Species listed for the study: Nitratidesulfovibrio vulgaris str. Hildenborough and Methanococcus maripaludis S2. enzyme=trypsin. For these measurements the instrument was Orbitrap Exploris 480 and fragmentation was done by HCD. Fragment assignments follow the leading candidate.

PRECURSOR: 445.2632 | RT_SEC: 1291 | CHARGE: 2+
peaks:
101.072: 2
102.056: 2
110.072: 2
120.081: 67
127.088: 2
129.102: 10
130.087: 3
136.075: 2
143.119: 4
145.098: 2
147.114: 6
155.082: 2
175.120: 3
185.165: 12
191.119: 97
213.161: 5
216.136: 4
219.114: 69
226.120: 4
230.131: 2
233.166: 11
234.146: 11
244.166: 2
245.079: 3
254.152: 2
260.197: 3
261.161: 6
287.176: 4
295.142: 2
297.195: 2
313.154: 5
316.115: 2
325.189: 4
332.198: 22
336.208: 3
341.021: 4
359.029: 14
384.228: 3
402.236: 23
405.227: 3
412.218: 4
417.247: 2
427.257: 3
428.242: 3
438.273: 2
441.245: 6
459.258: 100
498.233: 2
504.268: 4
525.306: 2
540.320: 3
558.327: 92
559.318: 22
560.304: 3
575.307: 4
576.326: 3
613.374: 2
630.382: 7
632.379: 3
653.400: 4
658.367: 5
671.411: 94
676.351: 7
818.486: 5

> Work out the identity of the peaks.
m/z 459.258: y5
m/z 191.119: a2
m/z 671.411: y7
m/z 558.327: y6
m/z 219.114: b2
m/z 120.081: Imm-F
m/z 402.236: y4
m/z 332.198: b3
m/z 185.165: LV-CO internal
m/z 233.166: FL-CO internal
m/z 234.146: y2
m/z 129.102: y1-H2O
m/z 147.114: y1
m/z 441.245: y5-H2O
m/z 261.161: FL internal
m/z 313.154: GPAS internal
m/z 213.161: LV internal
m/z 818.486: y8
m/z 226.120: GPA internal
m/z 325.189: VGPA internal
m/z 287.176: y3-H2O
m/z 216.136: y2-H2O
m/z 653.400: y7-H2O
m/z 130.087: y1-NH3
m/z 336.208: y7(2+)
m/z 384.228: y4-H2O
m/z 540.320: y6-H2O
m/z 254.152: VGP internal
m/z 155.082: GP internal
m/z 230.131: y5(2+)
m/z 127.088: GP-CO internal

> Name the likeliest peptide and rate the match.
AFLVGPASK, secure, 99%